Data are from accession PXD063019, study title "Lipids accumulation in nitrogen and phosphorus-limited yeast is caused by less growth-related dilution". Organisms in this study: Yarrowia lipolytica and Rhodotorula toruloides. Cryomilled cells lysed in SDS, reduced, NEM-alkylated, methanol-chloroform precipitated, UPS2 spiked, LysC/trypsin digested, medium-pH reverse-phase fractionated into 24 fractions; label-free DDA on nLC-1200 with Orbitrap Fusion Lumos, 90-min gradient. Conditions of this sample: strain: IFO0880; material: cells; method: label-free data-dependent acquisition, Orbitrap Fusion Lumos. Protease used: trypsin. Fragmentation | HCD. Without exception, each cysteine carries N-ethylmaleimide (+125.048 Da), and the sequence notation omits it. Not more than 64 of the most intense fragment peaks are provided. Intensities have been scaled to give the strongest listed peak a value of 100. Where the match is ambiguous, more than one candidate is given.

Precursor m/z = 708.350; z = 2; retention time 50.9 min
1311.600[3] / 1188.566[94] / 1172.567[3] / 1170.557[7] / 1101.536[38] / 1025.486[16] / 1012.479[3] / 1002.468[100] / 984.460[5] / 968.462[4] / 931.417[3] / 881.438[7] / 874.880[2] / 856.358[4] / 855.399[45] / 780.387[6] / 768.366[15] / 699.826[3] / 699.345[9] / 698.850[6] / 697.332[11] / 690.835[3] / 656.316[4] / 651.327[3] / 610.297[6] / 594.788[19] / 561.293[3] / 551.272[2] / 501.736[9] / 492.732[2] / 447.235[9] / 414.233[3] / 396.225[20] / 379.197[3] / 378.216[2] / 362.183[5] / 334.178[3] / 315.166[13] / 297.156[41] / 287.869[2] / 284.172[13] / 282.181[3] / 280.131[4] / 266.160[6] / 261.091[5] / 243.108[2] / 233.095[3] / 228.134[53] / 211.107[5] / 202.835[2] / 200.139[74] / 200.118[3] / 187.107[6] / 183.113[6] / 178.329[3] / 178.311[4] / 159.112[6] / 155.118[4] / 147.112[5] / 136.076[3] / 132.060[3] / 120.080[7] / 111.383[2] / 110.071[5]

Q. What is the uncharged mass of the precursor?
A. The value is 1414.685 Da, the product of (m/z − 1.00728) and 2.

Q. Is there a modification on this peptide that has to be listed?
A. The answer is no.

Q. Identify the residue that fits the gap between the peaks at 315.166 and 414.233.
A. The gap comes to 99.067. The residue that fits is valine (V), residue mass 99.068.

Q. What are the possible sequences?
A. NLSVFSASYYHK 99%

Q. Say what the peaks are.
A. 147.112 -> y1 +K, 284.172 -> y2 +H, 447.235 -> y3 +Y, 610.297 -> y4 +Y, 697.332 -> y5 +S, 768.366 -> y6 +A, 855.399 -> y7 +S, 1002.468 -> y8 +F, 501.736 -> y8^2, 1101.536 -> y9 +V, 551.272 -> y9^2, 1188.566 -> y10 +S, 594.788 -> y10^2, 651.327 -> y11^2 +L, 228.134 -> b2 +NL, 315.166 -> b3 +S, 414.233 -> b4 +V, 266.160 -> y2-H2O, 984.460 -> y8-H2O, 492.732 -> y8-H2O^2, 1170.557 -> y10-H2O, 211.107 -> b2-NH3, 297.156 -> b3-H2O, 396.225 -> b4-H2O, 200.139 -> a2, 699.345 -> precursor-H2O^2, 159.112 -> int(SV-CO), 187.107 -> int(SV), 334.178 -> int(SVF), 110.071 -> imm. H, 120.080 -> imm. F, 136.076 -> imm. Y